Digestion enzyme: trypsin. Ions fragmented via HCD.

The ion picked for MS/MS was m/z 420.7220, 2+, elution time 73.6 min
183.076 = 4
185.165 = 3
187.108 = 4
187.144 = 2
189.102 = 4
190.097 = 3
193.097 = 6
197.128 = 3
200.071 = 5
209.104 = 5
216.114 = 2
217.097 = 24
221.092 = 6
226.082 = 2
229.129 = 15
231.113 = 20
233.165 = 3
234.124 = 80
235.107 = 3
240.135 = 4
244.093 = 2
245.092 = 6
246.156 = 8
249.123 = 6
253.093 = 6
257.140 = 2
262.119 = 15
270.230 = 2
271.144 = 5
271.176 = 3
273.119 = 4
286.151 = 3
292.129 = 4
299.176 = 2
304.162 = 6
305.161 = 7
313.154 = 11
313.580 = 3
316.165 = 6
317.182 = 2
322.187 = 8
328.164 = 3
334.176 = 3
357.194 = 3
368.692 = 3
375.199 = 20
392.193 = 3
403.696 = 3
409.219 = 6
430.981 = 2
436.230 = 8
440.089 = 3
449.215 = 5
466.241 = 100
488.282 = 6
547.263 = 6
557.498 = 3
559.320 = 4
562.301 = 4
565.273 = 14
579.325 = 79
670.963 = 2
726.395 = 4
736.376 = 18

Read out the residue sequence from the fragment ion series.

Precursor m/z 420.7220 at 2+ works out to 839.429 Da neutral mass.

y fragments, read from the C-terminus, starting with one water and one proton (19.018):
y2 246.156: +227.138 = a gap (could be A + R, or L/I + N, or Q + V, in either order)
y3 409.219: +163.063 = Y
y4 466.241: +57.022 = G
y5 579.325: +113.084 = L/I
y6 726.395: +147.070 = F
The last y ion falls 114.04 short of MH+, which corresponds to N

Reading from the N-terminal end, the b series starts at a proton (1.007):
b2 262.119: +261.112 = a gap (could be F + N, in either order)
b3 375.199: +113.080 = L/I

Together the steps give NFLGY[227.138 Da], with each open stretch written as its mass. Mass does not tell L from I, so L stands for either.

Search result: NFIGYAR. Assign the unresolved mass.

The gap of 227.138 is AR, calculated 227.138.
Calculated mass 839.429 Da; observed 839.429 Da.

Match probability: 99%
Marked peaks:
- 246.156: y2 +AR
- 409.219: y3 +Y
- 466.241: y4 +G
- 579.325: y5 +I
- 726.395: y6 +F
- 262.119: b2 +NF
- 375.199: b3 +I
- 229.129: y2-NH3
- 392.193: y3-NH3
- 449.215: y4-NH3
- 562.301: y5-NH3
- 245.092: b2-NH3
- 357.194: b3-H2O
- 234.124: a2
- 193.097: internal-GY-CO
- 221.092: internal-GY
- 235.107: internal-YA
- 292.129: internal-GYA
- 334.176: internal-IGY